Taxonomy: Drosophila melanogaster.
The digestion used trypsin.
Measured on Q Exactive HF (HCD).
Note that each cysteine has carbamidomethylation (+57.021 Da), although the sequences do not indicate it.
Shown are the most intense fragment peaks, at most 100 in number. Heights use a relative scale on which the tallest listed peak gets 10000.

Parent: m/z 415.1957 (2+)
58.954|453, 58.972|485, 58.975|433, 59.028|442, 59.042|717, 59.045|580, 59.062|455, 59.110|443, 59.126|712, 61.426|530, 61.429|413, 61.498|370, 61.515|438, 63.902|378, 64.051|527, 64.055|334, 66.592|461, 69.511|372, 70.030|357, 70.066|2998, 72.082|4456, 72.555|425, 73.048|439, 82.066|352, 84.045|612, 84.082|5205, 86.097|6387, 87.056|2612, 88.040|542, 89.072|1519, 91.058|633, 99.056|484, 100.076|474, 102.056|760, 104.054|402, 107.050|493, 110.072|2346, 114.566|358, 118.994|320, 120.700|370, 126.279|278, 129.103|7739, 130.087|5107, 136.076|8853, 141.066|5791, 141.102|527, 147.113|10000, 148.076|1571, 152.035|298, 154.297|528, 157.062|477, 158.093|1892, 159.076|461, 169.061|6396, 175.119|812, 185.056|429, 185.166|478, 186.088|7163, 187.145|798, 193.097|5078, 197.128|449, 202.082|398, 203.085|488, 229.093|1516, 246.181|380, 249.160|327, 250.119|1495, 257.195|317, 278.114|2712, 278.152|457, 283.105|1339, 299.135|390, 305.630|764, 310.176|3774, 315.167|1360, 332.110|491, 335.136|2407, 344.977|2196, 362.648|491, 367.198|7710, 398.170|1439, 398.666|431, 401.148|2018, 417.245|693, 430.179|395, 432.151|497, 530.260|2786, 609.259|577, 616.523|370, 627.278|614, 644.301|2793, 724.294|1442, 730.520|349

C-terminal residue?
K (lysine).

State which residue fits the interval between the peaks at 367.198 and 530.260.
Measured gap 163.062 versus residue mass 163.063: a match to tyrosine (Y).

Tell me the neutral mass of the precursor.
Evaluating 2 × (m/z − 1.00728) gives 828.377 Da.

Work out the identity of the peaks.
{"y1+": 147.113, "y2+": 310.176, "y3+": 367.198, "y4+": 530.260, "y5+": 644.301, "b2+": 186.088, "y1-H2O+": 129.103, "y1-NH3+": 130.087, "y5-NH3+": 627.278, "b2-NH3+": 169.061, "b3-NH3+": 283.105, "a2+": 158.093, "internal NYG": 335.136, "immonium K-NH3": 84.082, "immonium N": 87.056, "immonium Y": 136.076}

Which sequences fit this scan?
ANNYGYK, very high, 99%